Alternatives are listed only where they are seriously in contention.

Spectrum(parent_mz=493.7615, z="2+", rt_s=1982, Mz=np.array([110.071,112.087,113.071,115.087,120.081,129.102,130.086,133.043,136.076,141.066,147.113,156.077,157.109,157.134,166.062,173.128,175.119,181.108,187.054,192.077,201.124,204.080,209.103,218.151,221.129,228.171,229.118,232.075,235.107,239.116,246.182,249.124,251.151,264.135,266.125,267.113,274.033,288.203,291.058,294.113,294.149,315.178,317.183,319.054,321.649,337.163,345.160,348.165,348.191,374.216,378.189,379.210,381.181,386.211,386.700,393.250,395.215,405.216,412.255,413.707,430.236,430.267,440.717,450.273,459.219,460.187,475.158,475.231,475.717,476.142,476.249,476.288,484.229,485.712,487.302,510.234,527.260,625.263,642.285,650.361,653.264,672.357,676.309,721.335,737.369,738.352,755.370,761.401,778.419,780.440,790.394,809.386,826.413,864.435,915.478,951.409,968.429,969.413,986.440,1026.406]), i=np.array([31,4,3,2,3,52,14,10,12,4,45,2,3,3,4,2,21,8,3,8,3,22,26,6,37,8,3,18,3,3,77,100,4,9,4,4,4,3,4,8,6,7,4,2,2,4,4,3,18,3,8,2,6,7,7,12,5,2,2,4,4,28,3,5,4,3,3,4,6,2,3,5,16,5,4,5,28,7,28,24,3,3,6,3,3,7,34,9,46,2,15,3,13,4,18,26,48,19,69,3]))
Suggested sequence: AHQYLAQR (confidence 99%)
Modified residues: none; Formula: C43H67N15O12; Theoretical neutral mass: 985.5094 Da; Bond coverage: 6 of 7
Fragment ions:
- imm H, 110.071
- imm R-NH3, 112.087
- imm Y, 136.076
- y1-H2O, 157.109
- y1, 175.119
- a2, 181.108
- b2, 209.103
- b3, 337.163
- y3, 374.216
- y4, 487.302
- y5, 650.361
- y6-NH3, 761.401
- y6, 778.419
- y7, 915.478

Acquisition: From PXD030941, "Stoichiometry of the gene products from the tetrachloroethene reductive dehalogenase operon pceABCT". The sample was digested using trypsin. Instrument = Orbitrap Exploris 480.